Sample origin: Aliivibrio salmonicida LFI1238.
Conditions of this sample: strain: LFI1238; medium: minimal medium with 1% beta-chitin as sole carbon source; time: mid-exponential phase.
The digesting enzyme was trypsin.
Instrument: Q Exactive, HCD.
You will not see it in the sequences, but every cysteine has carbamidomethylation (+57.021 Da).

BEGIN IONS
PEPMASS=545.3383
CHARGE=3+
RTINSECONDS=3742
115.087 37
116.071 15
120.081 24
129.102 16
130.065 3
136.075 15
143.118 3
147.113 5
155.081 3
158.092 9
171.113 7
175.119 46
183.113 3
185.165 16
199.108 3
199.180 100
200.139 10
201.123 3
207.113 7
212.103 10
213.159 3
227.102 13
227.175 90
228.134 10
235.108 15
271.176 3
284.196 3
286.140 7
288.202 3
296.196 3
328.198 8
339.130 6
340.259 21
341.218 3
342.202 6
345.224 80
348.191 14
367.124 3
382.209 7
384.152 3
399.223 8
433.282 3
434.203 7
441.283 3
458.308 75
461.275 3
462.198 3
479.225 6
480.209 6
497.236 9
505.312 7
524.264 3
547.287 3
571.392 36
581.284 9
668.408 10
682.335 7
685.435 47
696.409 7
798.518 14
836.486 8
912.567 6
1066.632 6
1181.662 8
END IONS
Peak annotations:
199.18: a2+
227.18: b2+
345.22: y3+
458.31: y4+
685.44: y6+
175.12: y1+
571.39: y5+
340.26: b3+
798.52: y7+
212.10: internal PN
668.41: y6-NH3+
200.14: internal NL-CO
228.13: internal NL
158.09: y1-NH3+
1181.66: y11+
328.20: y3-NH3+
836.49: b8+
399.22: internal ILN(+0.98)G
171.11: internal LG
286.14: internal LN(+0.98)G
382.21: internal GPNL
505.31: y9++
342.20: internal ILN(+0.98)
912.57: y8+
1066.63: y10+
155.08: internal GP
384.15: internal N(+0.98)GPN
271.18: y2-NH3+
143.12: internal LG-CO
341.22: internal LNL
288.20: y2+
284.20: internal LLG
441.28: y4-NH3+
Shortlist:
1) ILILN(+0.98)GPNLNLLGLR - firm, 99%
Modified residues: deamidation on N5 | Calculated monoisotopic mass: 1632.9927 Da | Error: +0.2 ppm | Share of listed intensity explained: 71% | Bond coverage: 13 of 14 | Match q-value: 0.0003 | From protein: 3-dehydroquinate dehydratase (aroQ, B6ENA0) | Position in protein: 7-21 | Stretches of unproven order: none